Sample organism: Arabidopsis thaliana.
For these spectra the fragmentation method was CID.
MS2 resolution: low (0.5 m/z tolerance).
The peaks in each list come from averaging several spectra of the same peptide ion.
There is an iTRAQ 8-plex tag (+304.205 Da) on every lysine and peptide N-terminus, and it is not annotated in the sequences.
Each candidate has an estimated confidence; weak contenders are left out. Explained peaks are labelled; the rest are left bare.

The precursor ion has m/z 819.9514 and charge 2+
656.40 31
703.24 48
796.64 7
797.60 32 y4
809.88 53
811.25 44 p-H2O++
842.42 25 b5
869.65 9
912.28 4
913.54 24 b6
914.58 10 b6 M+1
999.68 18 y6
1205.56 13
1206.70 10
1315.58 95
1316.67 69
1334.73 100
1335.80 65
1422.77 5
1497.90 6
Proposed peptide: FGMMAAQFK
Probability: 90%
Modifications: only the fixed ones | Chemical formula: C61[13C]14H119N17[15N]2O17S2 | Stretches of unproven order: F1-M3, M4-A5, Q7-K9